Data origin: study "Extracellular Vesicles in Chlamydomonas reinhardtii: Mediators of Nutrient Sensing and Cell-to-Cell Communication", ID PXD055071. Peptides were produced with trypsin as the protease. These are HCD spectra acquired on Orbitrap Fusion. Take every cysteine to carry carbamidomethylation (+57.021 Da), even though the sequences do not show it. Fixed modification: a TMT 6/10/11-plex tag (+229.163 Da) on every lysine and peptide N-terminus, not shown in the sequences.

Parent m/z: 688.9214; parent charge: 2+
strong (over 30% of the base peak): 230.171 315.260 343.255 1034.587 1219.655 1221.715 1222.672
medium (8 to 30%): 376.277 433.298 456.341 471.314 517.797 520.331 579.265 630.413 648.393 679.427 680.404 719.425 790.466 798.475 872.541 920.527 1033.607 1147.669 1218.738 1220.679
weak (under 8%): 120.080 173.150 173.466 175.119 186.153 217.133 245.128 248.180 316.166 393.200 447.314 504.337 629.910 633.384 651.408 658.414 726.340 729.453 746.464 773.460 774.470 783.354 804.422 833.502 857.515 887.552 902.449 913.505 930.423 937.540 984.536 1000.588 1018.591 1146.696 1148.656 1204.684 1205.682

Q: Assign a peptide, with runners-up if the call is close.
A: LPFAAQSGK, probability 0.99

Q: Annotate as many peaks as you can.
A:
* 120.080 = imm F
* 217.133 = PF-CO internal
* 230.171 = tag ion
* 245.128 = PF internal
* 315.260 = a1
* 316.166 = PFA internal
* 343.255 = b1
* 376.277 = y1
* 433.298 = y2
* 517.797 = y8^2+
* 520.331 = y3
* 648.393 = y4
* 658.414 = b4
* 680.404 = precursor-NH3^2+
* 719.425 = y5
* 729.453 = b5
* 790.466 = y6
* 857.515 = b6
* 937.540 = y7
* 984.536 = b8-NH3
* 1034.587 = y8
Further peaks fit a co-eluting peptide: IISSIEQK (2+, m/z 688.43): b2 456.341, y2 504.337, y3 633.384, y4 746.464, y5 833.502, y6 920.527, b7 1000.588, y7 1033.607